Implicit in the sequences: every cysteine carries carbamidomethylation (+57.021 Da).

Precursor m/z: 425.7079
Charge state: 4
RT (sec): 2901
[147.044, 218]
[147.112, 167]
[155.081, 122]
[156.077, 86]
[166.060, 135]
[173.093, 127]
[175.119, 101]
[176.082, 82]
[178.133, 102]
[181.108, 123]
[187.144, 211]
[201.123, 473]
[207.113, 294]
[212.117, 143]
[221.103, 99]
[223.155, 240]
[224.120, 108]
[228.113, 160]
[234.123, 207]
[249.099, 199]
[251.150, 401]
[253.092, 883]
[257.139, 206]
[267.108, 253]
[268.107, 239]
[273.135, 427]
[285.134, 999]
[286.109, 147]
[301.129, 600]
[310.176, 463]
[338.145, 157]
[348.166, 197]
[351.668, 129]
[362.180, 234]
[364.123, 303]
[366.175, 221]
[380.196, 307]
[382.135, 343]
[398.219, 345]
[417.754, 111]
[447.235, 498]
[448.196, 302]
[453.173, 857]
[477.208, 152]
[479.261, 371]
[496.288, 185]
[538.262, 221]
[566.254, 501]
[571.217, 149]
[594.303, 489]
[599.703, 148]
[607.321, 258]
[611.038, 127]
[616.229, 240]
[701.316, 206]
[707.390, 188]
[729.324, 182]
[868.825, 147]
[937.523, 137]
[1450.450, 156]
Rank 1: YAEHDLYTLFHYK (almost certain)
PTMs: none
Chemical formula: C82H110N18O22
Error: -1.0 ppm
Share of listed intensity explained: 17%
Cleavages seen: 7 of 12
Protein's organism: Madurella mycetomatis
Order not fixed by the main ion series: Y1-D5, Y7-T8
Labelled peaks:
mz,ion
147.112,y1
207.113,a2
224.120,y3++
310.176,y2
447.235,y3
594.303,y4
616.229,b5
707.390,y5
729.324,b6

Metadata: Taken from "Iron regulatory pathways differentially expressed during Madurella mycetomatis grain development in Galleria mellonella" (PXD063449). Organism of origin: Madurella mycetomatis. Sample details: strain: MM55; material: mycelia; treatment: iron limitation; time: 7 days; medium: iron-deplete yeast nitrogen base with glucose and glutamine, pH 6.5; extract: SDS lysate, FASP tryptic digest. Protease: trypsin. Instrument: Q Exactive (fragmentation by HCD).